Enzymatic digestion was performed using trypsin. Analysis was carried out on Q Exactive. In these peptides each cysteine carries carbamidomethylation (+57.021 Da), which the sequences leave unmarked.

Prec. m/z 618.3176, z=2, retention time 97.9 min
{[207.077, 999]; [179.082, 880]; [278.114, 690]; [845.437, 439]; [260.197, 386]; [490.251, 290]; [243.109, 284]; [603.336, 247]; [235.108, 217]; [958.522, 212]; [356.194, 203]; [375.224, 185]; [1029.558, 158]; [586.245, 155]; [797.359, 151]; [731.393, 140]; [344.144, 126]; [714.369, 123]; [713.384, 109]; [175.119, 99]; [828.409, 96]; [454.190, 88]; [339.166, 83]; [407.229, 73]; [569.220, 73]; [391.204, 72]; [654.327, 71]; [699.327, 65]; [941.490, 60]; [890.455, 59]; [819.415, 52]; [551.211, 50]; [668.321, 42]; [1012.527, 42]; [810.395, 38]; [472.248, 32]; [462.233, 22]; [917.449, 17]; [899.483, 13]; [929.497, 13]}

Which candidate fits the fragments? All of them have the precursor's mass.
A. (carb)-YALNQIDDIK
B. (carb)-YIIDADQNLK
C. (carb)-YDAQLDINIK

A, that is, (carb)-YALNQIDDIK. Ion types: b and y; matched: 10 for A, 3 for B and 3 for C.

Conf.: 90%
What each peak is:
  207.077 b1
  179.082 a1
  278.114 b2
  845.437 y7
  260.197 y2
  490.251 y4
  243.109 internal-NQ
  603.336 y5
  958.522 y8
  356.194 internal-LNQ
  375.224 y3
  1029.558 y9
  731.393 y6
  344.144 internal-IDD
  714.369 y6-NH3
  713.384 y6-H2O
  828.409 y7-NH3
  941.490 y8-NH3
  1012.527 y9-NH3